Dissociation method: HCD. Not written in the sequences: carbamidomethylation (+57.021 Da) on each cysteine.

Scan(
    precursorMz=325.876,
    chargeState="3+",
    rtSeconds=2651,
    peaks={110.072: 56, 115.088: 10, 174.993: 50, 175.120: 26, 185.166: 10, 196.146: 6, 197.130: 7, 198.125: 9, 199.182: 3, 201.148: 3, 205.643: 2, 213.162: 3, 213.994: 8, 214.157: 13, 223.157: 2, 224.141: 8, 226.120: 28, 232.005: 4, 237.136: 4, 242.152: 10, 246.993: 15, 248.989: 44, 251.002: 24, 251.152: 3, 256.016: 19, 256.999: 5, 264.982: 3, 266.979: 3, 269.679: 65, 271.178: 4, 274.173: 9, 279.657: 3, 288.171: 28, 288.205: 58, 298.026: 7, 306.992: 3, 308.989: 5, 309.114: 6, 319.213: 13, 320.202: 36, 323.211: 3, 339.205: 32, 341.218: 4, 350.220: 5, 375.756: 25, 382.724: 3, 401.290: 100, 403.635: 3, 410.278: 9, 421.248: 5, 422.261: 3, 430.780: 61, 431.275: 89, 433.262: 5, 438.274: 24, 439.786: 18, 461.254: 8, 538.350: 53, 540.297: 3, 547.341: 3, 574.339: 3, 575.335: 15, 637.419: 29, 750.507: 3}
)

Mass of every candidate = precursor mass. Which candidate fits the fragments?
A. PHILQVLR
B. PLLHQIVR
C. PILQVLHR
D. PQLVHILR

PQLVHILR, listed as D. The number of matched b and y ions is 3 for A, 2 for B, 2 for C and 16 for D.

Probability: 0.99
Ion assignments: 401.290 y3 | 431.275 y7-NH3^2 | 269.679 y4^2 | 288.205 y2 | 110.072 H immonium | 538.350 y4 | 320.202 p-NH3^3 | 339.205 b3 | 637.419 y5 | 288.171 b5^2 | 226.120 b2 | 175.120 y1 | 375.756 y6^2 | 438.274 b4 | 439.786 y7^2 | 575.335 b5 | 319.213 y5^2 | 214.157 internal QL-CO | 185.166 internal LV-CO | 242.152 internal QL | 410.278 a4 | 198.125 a2 | 350.220 internal LVH | 421.248 b4-NH3 | 237.136 internal VH | 271.178 y2-NH3 | 341.218 internal QLV | 750.507 y6 | 251.152 internal HI | 279.657 b5-NH3^2 | 547.341 a5 | 213.162 internal LV | 201.148 y3^2 | 223.157 internal HI-CO